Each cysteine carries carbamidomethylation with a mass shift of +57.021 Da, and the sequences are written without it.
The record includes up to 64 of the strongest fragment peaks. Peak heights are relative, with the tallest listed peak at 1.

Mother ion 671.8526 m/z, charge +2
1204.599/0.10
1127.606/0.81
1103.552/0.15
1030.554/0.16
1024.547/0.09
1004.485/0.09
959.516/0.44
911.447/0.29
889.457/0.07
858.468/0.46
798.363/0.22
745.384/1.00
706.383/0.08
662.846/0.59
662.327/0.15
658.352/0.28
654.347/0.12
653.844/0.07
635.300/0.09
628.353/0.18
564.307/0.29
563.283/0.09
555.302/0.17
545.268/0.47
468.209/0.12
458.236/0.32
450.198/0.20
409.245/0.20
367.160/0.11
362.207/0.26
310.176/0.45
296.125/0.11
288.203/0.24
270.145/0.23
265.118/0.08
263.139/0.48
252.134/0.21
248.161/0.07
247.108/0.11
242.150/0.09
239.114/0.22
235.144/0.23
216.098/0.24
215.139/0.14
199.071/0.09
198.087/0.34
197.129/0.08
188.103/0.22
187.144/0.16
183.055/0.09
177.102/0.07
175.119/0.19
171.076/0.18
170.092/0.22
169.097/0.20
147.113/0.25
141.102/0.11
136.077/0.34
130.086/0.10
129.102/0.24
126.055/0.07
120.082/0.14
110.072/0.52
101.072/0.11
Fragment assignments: 175.119 -> y1 | 458.236 -> y4 | 545.268 -> y5 | 658.352 -> y6 | 745.384 -> y7 | 858.468 -> y8 | 959.516 -> y9 | 1030.554 -> y10 | 1127.606 -> y11 | 564.307 -> y11++ | 216.098 -> b2 | 555.302 -> y11-H2O++ | 198.087 -> b2-H2O | 199.071 -> b2-NH3 | 296.125 -> b3-NH3 | 367.160 -> b4-NH3 | 468.209 -> b5-NH3 | 101.072 -> a1 | 188.103 -> a2 | 662.846 -> precursor-H2O++ | 141.102 -> PA-CO internal | 169.097 -> PA internal | 187.144 -> TL-CO internal | 197.129 -> TL-H2O internal | 215.139 -> TL internal | 252.134 -> PAT-H2O internal | 270.145 -> PAT internal
Possible peptides:
1. QSPATLSLSPGER (prob. 99%)
PTMs: none
Chemical formula: C56H95N17O21
Calculated mass: 1341.6888 Da
Error: +1.3 ppm
Share of listed intensity explained: 54%
Bonds covered: 9 of 12
Stretches of unproven order: Q1-S2, P10-E12

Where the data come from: Biological source: Homo sapiens. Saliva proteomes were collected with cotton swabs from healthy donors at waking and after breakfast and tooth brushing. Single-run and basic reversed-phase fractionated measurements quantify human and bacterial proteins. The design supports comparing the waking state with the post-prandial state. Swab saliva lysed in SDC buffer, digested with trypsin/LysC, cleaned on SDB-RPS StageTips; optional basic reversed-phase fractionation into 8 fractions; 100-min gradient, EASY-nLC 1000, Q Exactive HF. Experimental condition: material: saliva; clinical group: healthy; fraction: 2. The fragments were produced by HCD.